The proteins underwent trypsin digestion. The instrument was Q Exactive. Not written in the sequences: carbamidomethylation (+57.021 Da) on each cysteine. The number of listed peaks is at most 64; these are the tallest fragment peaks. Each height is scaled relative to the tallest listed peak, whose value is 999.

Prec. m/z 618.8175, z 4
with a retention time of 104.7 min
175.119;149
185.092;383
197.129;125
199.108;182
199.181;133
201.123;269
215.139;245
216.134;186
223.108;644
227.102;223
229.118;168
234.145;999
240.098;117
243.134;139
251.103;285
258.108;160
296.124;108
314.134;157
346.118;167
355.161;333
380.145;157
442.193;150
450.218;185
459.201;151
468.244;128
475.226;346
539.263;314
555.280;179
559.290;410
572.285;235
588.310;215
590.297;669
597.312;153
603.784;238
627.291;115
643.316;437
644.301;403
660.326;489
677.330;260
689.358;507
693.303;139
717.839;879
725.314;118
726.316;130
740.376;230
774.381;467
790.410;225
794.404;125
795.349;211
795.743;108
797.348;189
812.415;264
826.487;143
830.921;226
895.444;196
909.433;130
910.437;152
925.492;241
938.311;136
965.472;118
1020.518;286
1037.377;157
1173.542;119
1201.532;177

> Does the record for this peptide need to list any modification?
No reportable modification.

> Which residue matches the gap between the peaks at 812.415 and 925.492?
The residue matching the gap of 113.077 is leucine or isoleucine (L/I), residue mass 113.084.

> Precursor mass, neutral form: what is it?
The value is 2471.241 Da, the product of (m/z − 1.00728) and 4.

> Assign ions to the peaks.
y(2)+ = 234.145 | y(4)+ = 450.218 | y(7)+ = 693.303 | y(10)++ = 539.263 | y(11)++ = 603.784 | y(12)++ = 660.326 | y(13)++ = 717.839 | y(14)++ = 774.381 | y(15)++ = 830.921 | y(16)++ = 895.444 | y(21)+++ = 795.743 | b(2)+ = 185.092 | b(3)+ = 314.134 | b(4)+ = 442.193 | b(5)+ = 555.280 | b(7)+ = 812.415 | b(8)+ = 925.492 | y(2)-H2O+ = 216.134 | b(3)-H2O+ = 296.124 | b(7)-H2O+ = 794.404 | internal-PE-CO = 199.108 | internal-LD-CO = 201.123 | internal-EL-CO = 215.139 | internal-PE = 227.102 | internal-LD = 229.118 | internal-EQ-H2O = 240.098 | internal-EL = 243.134 | internal-EQ = 258.108 | internal-PEQ = 355.161 | internal-PEQL = 468.244

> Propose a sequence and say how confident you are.
SPEQLKELLDLELRDGGESESK
Estimated confidence: confident, 99%

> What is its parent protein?
Glutamate decarboxylase like 1 (LOC127367357, A0A8C4ETV1), residues 66 to 87.